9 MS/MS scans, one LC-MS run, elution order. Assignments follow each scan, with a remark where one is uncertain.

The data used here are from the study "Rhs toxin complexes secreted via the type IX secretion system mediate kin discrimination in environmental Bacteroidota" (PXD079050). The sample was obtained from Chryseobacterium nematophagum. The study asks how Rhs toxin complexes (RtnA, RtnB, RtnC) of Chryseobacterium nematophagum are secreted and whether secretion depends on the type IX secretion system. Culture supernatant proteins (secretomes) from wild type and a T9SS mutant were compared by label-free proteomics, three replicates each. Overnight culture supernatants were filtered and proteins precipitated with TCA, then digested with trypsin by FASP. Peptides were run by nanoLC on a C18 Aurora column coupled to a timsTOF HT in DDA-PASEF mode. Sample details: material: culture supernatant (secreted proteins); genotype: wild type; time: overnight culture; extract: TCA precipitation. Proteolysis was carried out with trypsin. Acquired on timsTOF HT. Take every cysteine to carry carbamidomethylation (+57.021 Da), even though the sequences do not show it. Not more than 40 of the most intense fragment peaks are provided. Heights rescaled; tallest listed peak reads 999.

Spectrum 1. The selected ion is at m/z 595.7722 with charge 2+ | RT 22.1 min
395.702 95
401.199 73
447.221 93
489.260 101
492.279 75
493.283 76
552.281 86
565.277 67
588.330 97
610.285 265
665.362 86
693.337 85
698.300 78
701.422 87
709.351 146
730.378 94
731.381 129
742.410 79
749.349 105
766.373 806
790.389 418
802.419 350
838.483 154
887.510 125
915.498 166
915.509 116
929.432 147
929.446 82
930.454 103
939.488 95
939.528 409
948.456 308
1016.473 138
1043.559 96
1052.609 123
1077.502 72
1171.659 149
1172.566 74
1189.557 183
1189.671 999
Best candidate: SSSYGVYENGK [0.99]
Calculated mass: 1189.5251 Da; From protein: Uncharacterized protein (D1632_10705, A0A3M7LBD7); Residues the ladder does not order: E8-K11
Peak identities: 447.221 is y4 | 610.285 is y5 | 709.351 is y6 | 766.373 is y7 | 929.432 is y8 | 1016.473 is y9 | 749.349 is y7-NH3
Probable co-eluting peptide: HLTHLEAIQK, charge 2, m/z 595.34; its peaks: 489.260 is b4 | 701.422 is y6 | 731.381 is b6 | 802.419 is b7 | 838.483 is y7 | 915.509 is b8 | 939.528 is y8 | 1043.559 is b9 | 1052.609 is y9

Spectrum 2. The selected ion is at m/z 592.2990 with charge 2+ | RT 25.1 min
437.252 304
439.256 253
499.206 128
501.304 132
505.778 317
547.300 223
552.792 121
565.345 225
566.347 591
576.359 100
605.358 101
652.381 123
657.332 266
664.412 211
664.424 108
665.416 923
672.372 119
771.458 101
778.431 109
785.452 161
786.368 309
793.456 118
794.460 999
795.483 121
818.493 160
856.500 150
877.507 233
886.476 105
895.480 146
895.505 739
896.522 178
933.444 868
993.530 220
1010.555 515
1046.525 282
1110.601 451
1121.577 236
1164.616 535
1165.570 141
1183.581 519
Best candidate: HLFEAAENPR [0.90]
Calculated mass: 1182.5782 Da; From protein: Nucleoid-associated protein (D1631_07410, A0A3M7TE28); Residues the ladder does not order: A5-R10
Peak identities: 657.332 is y6 | 786.368 is y7 | 933.444 is y8 | 1046.525 is y9 | 1183.581 is p
Probable co-eluting peptide: TIQKPIHVALGNPEKK, charge 3, m/z 591.69; its peaks: 501.304 is y4 | 672.372 is y6 | 785.452 is y7 | 818.493 is b7

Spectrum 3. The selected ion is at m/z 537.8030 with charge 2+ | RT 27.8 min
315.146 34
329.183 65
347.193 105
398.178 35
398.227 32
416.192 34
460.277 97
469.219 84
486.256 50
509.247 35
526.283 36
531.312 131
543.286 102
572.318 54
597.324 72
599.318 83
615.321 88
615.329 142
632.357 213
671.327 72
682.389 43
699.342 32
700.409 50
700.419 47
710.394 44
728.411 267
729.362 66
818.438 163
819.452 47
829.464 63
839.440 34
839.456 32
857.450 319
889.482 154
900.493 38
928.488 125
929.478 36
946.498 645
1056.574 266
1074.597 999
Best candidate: KGAWTALEAK [0.99]
Calculated mass: 1073.5869 Da; Residues the ladder does not order: none
Peak identities: 347.193 is y3 | 460.277 is y4 | 531.312 is y5 | 632.357 is y6 | 818.438 is y7 | 889.482 is y8 | 946.498 is y9 | 615.321 is b6 | 728.411 is b7 | 857.450 is b8 | 928.488 is b9 | 329.183 is y3-H2O | 615.329 is y6-NH3 | 929.478 is y9-NH3 | 526.283 is b5-H2O | 597.324 is b6-H2O | 710.394 is b7-H2O | 839.440 is b8-H2O | 700.409 is a7 | 900.493 is a9 | 1074.597 is p | 315.146 is int GAW | 416.192 is int GAWT

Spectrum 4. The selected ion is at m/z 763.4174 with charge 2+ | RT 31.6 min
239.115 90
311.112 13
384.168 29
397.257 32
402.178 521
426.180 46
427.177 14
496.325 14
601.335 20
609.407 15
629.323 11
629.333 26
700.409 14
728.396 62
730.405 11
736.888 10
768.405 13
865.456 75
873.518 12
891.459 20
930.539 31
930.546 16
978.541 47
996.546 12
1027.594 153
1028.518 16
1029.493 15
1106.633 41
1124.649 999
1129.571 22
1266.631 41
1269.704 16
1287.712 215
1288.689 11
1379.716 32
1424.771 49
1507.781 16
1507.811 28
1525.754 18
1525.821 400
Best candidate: THYPPGTYLVHLK [0.99]
Calculated mass: 1524.8089 Da; From protein: T9SS C-terminal target domain-containing protein (D1632_01235, A0A3M7LGC4); Residues the ladder does not order: T7-Y8
Peak identities: 397.257 is y3 | 496.325 is y4 | 609.407 is y5 | 873.518 is y7 | 930.539 is y8 | 1027.594 is y9 | 1124.649 is y10 | 1287.712 is y11 | 1424.771 is y12 | 239.115 is b2 | 402.178 is b3 | 1129.571 is b10 | 1266.631 is b11 | 1379.716 is b12 | 1106.633 is y10-H2O | 1269.704 is y11-H2O | 384.168 is b3-H2O | 1525.821 is p | 629.333 is int PPGTYL

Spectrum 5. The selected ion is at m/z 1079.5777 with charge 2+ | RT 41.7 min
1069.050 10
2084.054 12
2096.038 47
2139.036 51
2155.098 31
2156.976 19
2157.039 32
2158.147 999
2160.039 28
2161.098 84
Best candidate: IITNEMNKPISQSIAEIEK [0.60]; alternatively something unlisted [0.40]
Peak identities: 2158.147 is p

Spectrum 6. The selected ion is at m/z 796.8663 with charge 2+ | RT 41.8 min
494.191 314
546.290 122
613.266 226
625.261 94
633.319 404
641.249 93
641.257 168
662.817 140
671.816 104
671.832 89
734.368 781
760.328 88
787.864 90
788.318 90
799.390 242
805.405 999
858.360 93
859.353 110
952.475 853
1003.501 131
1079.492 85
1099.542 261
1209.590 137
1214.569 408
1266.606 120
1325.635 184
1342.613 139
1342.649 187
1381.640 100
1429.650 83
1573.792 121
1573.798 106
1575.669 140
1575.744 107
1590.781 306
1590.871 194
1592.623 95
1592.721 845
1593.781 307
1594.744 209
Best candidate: YSQDFFATSEELR [0.99]
Calculated mass: 1591.7155 Da; From protein: Imm33-like domain-containing protein (D1632_08795, A0A3M7LDY5); Residues the ladder does not order: E10-R13
Peak identities: 546.290 is y4 | 633.319 is y5 | 734.368 is y6 | 805.405 is y7 | 952.475 is y8 | 1099.542 is y9 | 1214.569 is y10 | 1342.613 is y11 | 671.816 is y11²⁺ | 1429.650 is y12 | 494.191 is b4 | 641.257 is b5 | 788.318 is b6 | 859.353 is b7 | 662.817 is y11-H2O²⁺ | 613.266 is a5 | 760.328 is a6 | 787.864 is p-H2O²⁺ | 1592.721 is p

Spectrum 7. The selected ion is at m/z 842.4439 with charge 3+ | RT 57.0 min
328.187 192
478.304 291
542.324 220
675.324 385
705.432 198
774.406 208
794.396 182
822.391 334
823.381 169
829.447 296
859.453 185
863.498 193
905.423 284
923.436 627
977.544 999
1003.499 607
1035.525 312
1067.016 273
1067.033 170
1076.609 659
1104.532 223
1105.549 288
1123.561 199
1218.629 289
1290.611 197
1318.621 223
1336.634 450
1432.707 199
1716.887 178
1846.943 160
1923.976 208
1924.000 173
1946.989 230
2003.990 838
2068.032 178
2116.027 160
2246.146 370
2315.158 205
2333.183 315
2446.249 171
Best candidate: VDILTTETM[Oxidation]TNTLVNSAQVFAIK [0.90]
Calculated mass: 2524.3095 Da; Residues the ladder does not order: V1-I3, L4-T5, T6-T12, S16-A17, Q18-V19, F20-K23
Peak identities: 478.304 is y4 | 705.432 is y6 | 863.498 is y8 | 977.544 is y9 | 1076.609 is y10 | 328.187 is b3 | 542.324 is b5 | 1336.634 is b12 | 2068.032 is y19-NH3 | 1318.621 is b12-H2O
Probable co-eluting peptide: FREAGNFTISLEGTEGLFSNGQAIYLYDKK, charge 4, m/z 842.92; its peaks: 675.324 is b6 | 822.391 is b7 | 829.447 is y6 | 923.436 is b8 | 1123.561 is b10 | 1946.989 is y17 | 2246.146 is y20 | 2333.183 is y21 | 2446.249 is y22

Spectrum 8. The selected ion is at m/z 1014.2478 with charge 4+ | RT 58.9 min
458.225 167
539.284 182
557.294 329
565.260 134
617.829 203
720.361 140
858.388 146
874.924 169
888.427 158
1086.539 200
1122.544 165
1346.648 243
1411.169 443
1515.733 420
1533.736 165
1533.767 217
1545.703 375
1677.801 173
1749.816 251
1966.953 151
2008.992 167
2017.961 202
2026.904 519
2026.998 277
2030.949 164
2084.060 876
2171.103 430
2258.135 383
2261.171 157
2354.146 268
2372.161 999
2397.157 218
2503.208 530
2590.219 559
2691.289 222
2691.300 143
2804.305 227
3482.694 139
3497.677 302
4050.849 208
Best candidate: ESLQVYSSNIIETSMNSSPVLYSEVTEIENNKGYTK [0.90]
Calculated mass: 4052.9412 Da; Residues the ladder does not order: E1-Q4, S7-E12, P19-K36
Peak identities: 2084.060 is y18 | 2171.103 is y19 | 2258.135 is y20 | 2372.161 is y21 | 2503.208 is y22 | 2590.219 is y23 | 2691.289 is y24 | 3497.677 is y31 | 458.225 is b4 | 557.294 is b5 | 720.361 is b6 | 2354.146 is y21-H2O | 539.284 is b5-H2O | 1346.648 is b12-NH3 | 1533.736 is b14-H2O

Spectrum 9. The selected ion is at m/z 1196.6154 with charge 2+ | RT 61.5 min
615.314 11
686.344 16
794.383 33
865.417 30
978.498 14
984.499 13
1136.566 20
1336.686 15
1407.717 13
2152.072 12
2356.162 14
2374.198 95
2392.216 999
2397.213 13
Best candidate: QLGGSATAGLEASLGTLAGNFDSVR [0.90]
Calculated mass: 2391.2030 Da; Residues the ladder does not order: Q1-T7, G9-E11, S13-L14, G15-T16, G19-R25
Peak identities: 794.383 is y7 | 865.417 is y8 | 978.498 is y9 | 1136.566 is y11 | 1336.686 is y13 | 1407.717 is y14 | 615.314 is b7 | 686.344 is b8 | 2392.216 is p